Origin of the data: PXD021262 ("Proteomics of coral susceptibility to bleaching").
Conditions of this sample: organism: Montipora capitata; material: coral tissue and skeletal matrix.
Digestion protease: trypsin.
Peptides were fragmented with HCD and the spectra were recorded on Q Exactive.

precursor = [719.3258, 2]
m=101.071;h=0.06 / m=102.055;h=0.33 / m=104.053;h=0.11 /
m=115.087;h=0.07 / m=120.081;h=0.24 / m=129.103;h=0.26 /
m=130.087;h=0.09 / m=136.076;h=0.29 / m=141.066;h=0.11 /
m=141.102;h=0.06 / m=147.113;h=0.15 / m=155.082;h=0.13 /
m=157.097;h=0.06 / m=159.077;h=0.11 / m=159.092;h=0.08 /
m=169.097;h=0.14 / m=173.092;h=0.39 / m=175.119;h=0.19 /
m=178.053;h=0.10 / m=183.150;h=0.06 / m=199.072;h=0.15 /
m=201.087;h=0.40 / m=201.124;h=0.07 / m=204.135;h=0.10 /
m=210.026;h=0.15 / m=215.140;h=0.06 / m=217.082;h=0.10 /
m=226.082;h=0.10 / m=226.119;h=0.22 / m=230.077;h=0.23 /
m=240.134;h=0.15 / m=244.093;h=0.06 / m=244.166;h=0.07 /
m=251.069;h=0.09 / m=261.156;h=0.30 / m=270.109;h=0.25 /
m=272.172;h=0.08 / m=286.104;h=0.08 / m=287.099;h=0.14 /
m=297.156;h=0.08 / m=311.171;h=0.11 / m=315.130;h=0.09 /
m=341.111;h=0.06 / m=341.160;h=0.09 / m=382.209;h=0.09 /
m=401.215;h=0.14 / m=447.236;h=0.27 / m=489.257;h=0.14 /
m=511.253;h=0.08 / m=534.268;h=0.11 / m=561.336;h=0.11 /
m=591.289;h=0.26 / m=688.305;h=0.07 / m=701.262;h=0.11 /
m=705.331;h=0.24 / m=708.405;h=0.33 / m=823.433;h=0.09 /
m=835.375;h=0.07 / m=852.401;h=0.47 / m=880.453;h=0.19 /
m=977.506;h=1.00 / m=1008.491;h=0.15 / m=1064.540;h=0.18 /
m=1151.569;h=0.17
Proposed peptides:
#1 AENDGVFNGSWGGK (secure, 99%)
Modifications: none
Formula: C62H88N18O22
Monoisotopic mass: 1436.6321 Da
Backbone bonds with an ion: 11 of 13
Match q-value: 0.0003
Measured neutral mass: 1436.637 Da
Order not shown by the fragments: A1-E2, G5-V6
Matched peaks: immonium E 102.055 | immonium F 120.081 | y1-H2O 129.103 | y1-NH3 130.087 | y1 147.113 | immonium W 159.092 | a2 173.092 | b2 201.087 | y2 204.135 | y3 261.156 | int NDG 287.099 | b3 315.130 | y4 447.236 | y5 534.268 | y6 591.289 | y7-NH3 688.305 | y7 705.331 | y8-NH3 835.375 | y8 852.401 | y10 1008.491